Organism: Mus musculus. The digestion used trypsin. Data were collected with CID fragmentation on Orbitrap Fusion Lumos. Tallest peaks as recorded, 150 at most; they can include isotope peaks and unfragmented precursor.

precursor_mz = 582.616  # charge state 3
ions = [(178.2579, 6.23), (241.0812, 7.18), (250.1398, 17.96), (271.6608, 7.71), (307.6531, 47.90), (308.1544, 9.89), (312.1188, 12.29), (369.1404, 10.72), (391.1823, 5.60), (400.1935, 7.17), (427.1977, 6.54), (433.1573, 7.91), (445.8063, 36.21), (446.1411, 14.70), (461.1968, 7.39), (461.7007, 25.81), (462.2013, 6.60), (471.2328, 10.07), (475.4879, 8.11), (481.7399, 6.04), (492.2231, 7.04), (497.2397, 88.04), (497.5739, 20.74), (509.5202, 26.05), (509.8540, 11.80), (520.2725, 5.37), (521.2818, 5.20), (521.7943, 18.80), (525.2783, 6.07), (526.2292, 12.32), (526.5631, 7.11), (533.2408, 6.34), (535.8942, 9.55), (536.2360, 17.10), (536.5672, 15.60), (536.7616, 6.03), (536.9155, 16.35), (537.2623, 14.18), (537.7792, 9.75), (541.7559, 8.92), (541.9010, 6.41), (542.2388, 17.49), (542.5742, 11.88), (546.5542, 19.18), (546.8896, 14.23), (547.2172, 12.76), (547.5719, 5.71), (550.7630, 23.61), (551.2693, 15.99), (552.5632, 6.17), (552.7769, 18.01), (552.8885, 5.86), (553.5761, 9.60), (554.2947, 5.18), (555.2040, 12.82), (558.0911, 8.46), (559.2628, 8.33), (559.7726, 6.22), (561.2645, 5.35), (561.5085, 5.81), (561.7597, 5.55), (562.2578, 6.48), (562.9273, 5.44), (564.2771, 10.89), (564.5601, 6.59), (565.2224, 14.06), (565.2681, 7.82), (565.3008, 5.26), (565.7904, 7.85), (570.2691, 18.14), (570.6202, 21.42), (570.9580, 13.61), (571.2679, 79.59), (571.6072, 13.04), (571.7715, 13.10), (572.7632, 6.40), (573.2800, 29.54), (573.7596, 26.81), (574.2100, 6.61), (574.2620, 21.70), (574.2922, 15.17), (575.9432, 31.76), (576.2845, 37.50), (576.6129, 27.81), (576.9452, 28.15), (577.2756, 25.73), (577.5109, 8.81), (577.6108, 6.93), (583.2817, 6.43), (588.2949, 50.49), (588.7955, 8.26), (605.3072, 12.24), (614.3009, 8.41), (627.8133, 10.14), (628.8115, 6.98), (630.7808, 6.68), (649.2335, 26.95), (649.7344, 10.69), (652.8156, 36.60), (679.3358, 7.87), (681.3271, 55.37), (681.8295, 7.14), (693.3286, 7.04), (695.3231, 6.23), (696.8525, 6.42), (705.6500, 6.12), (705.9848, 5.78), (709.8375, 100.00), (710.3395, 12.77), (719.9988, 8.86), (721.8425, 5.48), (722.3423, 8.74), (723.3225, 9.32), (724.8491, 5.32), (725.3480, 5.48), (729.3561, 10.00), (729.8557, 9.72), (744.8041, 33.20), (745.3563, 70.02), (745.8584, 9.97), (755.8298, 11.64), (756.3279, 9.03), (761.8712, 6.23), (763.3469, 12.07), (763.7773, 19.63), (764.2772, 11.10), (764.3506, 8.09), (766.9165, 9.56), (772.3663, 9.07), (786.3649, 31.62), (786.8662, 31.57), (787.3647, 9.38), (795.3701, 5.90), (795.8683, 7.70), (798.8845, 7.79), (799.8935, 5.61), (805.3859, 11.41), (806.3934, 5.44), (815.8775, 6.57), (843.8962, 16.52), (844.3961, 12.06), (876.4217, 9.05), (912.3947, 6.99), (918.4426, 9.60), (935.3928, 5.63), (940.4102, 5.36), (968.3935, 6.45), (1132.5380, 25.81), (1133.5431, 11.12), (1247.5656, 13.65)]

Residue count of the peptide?
Its length is 16 residues.

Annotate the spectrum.
492.2231 y4 | 605.3072 y5 +L | 805.3859 y7 +AE | 876.4217 y8 +A | 1132.5380 y11 +GQA | 1247.5656 y12 +D | 795.3701 y15++ +ARD | 250.1398 b4++ | 614.3009 b5 +D | 307.6531 b5++ | 400.1935 b7++ +GQ | 471.2328 b9++ +AA | 571.2679 b11++ +AE | 627.8133 b12++ +L | 693.3286 b13++ +M | 721.8425 b14++ +G | 786.3649 b15++ +E | 427.1977 b8-NH3++ | 308.1544 b5++ M+1 | 571.7715 b11++ M+1 | 722.3423 b14++ M+1 | 786.8662 b15++ M+1 | 787.3647 b15++ M+2 | 795.8683 y15++ M+1 | 806.3934 y7 M+1 | 1133.5431 y11 M+1

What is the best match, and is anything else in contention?
#1 RARDDGQAAAELMGER 0.99

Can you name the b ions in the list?
b4, b5, b7, b9, b11, b12, b13, b14 and b15.

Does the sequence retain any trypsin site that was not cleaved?
Yes: after R1 and R3 (2 in all).

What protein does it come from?
E3 ubiquitin-protein ligase RNF169 (Rnf169, E9Q7F2), residues 107 to 122.